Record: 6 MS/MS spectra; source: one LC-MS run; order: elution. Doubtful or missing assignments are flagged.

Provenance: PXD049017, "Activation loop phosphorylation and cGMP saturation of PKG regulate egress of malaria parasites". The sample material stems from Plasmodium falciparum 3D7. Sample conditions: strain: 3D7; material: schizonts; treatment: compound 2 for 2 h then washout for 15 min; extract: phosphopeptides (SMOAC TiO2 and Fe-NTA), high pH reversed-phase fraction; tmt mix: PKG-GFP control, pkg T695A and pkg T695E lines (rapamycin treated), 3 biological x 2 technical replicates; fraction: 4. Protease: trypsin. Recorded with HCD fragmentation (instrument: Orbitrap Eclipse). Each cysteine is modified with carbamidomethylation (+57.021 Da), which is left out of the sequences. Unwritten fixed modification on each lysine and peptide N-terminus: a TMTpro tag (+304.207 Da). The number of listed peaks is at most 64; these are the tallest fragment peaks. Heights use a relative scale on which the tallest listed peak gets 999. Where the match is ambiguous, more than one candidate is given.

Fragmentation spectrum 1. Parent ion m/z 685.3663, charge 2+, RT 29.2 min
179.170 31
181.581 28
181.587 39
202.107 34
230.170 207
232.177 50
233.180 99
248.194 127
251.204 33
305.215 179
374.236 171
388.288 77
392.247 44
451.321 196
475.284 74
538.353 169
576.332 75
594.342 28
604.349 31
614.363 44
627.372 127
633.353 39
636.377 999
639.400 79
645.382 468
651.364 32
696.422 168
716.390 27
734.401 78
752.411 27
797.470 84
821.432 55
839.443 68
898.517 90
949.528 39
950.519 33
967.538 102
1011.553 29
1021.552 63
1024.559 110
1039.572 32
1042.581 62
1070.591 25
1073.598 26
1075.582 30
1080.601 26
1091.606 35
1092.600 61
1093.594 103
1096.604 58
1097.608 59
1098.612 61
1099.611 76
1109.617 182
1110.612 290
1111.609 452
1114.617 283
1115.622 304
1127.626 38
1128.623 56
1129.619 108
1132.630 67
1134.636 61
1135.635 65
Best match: S[+79.9663]TTGTSK
Certainty: 85%
Could also be: ST[+79.9663]TGTSK (10%)
The peaks do not settle the modification site.
Fragment ions (first sequence):
* 451.32 = y1 +K
* 538.35 = y2 +S
* 639.40 = y3 +T
* 696.42 = y4 +G
* 797.47 = y5 +T
* 898.52 = y6 +T
* 475.28 = b2-H3PO4
* 576.33 = b3-H3PO4
* 633.35 = b4-H3PO4
* 734.40 = b5-H3PO4
* 821.43 = b6-H3PO4
* 636.38 = prec-H3PO4^2
* 305.22 = intact tag

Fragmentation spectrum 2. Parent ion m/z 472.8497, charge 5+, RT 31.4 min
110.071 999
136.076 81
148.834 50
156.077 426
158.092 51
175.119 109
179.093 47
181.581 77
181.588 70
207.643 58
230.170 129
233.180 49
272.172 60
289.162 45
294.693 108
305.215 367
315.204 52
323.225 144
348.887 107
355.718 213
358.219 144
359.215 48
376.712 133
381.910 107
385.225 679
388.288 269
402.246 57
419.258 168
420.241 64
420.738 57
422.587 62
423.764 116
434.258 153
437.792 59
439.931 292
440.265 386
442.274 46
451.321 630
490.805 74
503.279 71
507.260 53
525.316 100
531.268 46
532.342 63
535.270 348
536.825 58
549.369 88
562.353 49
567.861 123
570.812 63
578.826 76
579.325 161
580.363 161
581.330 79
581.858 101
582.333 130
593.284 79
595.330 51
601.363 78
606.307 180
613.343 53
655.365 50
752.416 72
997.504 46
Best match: DDAHKGDEDPNRLNR
Certainty: 99%
Fragment ions:
* 175.12 = y1 +R
* 289.16 = y2 +N
* 402.25 = y3 +L
* 385.23 = y6^2 +PNR
* 507.26 = y8^2 +ED
* 593.28 = y10^2 +GD
* 420.24 = b1 +D
* 535.27 = b2 +D
* 606.31 = b3 +A
* 531.27 = b9^3
* 158.09 = y1-NH3
* 655.37 = y5-NH3
* 752.42 = y6-NH3
* 376.71 = y6-NH3^2
* 595.33 = internal PNRLN
* 110.07 = imm(H)
* 305.22 = intact tag

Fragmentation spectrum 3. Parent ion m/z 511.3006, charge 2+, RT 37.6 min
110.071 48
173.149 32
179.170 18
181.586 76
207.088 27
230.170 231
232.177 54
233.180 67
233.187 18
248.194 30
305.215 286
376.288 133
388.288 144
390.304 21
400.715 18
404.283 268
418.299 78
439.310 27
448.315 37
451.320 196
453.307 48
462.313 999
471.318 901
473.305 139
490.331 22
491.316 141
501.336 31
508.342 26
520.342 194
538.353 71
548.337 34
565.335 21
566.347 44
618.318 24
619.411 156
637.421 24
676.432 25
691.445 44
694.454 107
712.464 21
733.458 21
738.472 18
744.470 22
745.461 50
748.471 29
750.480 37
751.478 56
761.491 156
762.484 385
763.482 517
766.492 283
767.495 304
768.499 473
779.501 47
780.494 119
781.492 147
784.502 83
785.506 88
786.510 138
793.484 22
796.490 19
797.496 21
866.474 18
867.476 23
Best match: no peptide assigned

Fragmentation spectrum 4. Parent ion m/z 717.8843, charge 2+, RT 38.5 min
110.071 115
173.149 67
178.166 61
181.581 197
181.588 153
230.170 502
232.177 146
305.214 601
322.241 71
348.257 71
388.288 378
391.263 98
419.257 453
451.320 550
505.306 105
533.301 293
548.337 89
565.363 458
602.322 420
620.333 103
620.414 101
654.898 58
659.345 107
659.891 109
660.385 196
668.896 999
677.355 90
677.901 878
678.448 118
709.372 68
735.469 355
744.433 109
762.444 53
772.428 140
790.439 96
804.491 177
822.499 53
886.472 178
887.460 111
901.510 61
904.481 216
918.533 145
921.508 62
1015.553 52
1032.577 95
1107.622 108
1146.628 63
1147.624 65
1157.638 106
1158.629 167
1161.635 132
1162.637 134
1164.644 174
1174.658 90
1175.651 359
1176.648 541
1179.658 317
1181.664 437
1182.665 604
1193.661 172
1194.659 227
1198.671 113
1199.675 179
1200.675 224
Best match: NNS[+79.9663]GLNK
Certainty: 95%
Fragment ions:
* 451.32 = y1 +K
* 565.36 = y2 +N
* 678.45 = y3 +L
* 735.47 = y4 +G
* 419.26 = b1 +N
* 533.30 = b2 +N
* 548.34 = y2-NH3
* 804.49 = y5-H3PO4
* 918.53 = y6-H3PO4
* 602.32 = b3-H3PO4
* 659.35 = b4-H3PO4
* 772.43 = b5-H3PO4
* 886.47 = b6-H3PO4
* 391.26 = a1
* 505.31 = a2
* 668.90 = prec-H3PO4^2
* 709.37 = prec-NH3^2
* 305.21 = intact tag

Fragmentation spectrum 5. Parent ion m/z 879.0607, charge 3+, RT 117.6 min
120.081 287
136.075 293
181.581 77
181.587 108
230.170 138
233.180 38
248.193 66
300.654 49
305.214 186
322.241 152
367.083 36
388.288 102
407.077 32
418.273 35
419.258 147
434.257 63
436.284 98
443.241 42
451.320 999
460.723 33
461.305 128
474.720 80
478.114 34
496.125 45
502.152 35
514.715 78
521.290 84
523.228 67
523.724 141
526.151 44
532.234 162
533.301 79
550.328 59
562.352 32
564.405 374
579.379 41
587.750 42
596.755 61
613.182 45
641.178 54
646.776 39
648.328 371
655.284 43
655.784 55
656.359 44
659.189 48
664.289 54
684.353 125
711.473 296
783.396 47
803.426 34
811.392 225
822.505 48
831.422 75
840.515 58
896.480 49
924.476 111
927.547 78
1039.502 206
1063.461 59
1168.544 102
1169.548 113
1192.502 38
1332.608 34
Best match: none found

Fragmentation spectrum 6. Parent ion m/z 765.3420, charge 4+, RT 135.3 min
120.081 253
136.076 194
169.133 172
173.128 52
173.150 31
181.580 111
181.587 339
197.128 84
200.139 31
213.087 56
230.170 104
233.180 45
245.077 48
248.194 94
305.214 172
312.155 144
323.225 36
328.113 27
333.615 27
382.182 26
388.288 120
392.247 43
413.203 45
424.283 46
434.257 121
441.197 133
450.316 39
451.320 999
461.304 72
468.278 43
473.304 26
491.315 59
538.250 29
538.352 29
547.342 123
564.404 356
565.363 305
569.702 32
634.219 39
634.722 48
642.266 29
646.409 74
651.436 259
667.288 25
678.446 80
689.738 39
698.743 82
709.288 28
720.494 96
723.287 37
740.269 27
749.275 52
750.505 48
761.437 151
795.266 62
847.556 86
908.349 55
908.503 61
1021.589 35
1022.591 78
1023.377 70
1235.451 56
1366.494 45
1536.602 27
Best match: no confident match